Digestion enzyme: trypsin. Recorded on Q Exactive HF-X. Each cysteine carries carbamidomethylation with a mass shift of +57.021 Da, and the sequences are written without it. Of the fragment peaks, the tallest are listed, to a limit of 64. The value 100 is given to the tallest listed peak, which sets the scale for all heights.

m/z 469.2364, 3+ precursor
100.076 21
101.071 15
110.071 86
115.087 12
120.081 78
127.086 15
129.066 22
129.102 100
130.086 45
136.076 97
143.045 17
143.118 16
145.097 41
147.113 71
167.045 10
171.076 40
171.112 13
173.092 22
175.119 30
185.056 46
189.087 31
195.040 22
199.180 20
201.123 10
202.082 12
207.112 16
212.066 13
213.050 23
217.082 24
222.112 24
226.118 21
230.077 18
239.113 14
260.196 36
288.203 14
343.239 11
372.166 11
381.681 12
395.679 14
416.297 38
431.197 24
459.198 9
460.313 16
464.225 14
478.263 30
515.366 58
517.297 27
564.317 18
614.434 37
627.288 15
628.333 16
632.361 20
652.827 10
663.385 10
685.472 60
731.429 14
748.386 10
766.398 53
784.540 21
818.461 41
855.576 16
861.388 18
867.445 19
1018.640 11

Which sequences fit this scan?
1. TDSFHSVGDSLLK, 0.99

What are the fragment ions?
110.07: H immonium, 120.08: F immonium, 129.10: y1-H2O, 130.09: y1-NH3, 147.11: y1, 189.09: a2, 217.08: b2, 260.20: y2, 372.17: SFH internal, 459.20: SFHS internal, 460.31: y4, 478.26: y9++, 632.36: y6, 652.83: y12++, 731.43: y7, 818.46: y8